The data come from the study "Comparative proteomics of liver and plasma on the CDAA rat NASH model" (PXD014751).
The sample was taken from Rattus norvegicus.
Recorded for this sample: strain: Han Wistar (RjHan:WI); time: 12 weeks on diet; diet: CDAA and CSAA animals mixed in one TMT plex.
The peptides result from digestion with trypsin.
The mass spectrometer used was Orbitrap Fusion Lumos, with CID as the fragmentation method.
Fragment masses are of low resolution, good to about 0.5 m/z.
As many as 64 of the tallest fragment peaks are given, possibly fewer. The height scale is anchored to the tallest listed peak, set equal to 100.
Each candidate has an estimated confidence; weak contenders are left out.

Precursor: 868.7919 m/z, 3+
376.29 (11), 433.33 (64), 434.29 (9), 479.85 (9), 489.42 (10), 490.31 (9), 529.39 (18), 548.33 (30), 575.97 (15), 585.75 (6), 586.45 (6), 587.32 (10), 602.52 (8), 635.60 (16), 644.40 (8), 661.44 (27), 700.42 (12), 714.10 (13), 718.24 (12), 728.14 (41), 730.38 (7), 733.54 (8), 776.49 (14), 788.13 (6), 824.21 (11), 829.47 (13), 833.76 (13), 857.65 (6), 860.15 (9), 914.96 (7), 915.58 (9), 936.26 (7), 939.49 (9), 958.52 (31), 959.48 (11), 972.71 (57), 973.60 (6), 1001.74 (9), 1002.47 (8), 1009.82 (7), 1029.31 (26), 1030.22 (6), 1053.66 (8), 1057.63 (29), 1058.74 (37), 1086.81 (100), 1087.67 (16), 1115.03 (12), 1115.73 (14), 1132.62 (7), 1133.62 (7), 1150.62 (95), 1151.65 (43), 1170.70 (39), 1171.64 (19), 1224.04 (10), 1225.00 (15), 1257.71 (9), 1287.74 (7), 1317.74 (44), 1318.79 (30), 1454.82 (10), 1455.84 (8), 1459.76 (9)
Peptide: [+229.1629]-DLEIEEVLFHPNYDIN[+0.9840]GK[+229.1629]
Chance of being right: 99%
Molecular formula: C113[13C]8H184N24[15N]2O37 | Precursor error: +0.5 ppm | Bond coverage: 15 of 17 | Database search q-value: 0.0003 | Neutral mass: 2603.354 Da
Fragment ions:
376.29 11 y1
433.33 64 y2
434.29 9 y2+i
479.85 9 unassigned
489.42 10 unassigned
490.31 9 unassigned
529.39 18 b7²⁺
548.33 30 y3
575.97 15 y8²⁺
585.75 6 unassigned
586.45 6 unassigned
587.32 10 b3
602.52 8 unassigned
635.60 16 unassigned
644.40 8 unassigned
661.44 27 y4
700.42 12 b4
714.10 13 unassigned
718.24 12 y10²⁺
728.14 41 b10²⁺
730.38 7 unassigned
733.54 8 unassigned
776.49 14 y5
788.13 6 unassigned
824.21 11 y12²⁺
829.47 13 b5
833.76 13 b12²⁺
857.65 6 unassigned
860.15 9 unassigned
914.96 7 b13²⁺
915.58 9 unassigned
936.26 7 unassigned
939.49 9 y6
958.52 31 b6
959.48 11 b6+i
972.71 57 b14²⁺
973.60 6 unassigned
1001.74 9 unassigned
1002.47 8 unassigned
1009.82 7 y15²⁺
1029.31 26 b15²⁺
1030.22 6 unassigned
1053.66 8 y7
1057.63 29 b7
1058.74 37 unassigned
1086.81 100 b16²⁺
1087.67 16 unassigned
1115.03 12 b17²⁺
1115.73 14 unassigned
1132.62 7 y8-H2O
1133.62 7 y8-NH3
1150.62 95 y8
1151.65 43 y8+i
1170.70 39 b8
1171.64 19 b8+i
1224.04 10 unassigned
1225.00 15 unassigned
1257.71 9 unassigned
1287.74 7 y9
1317.74 44 b9
1318.79 30 b9+i
1454.82 10 b10
1455.84 8 b10+i
1459.76 9 unassigned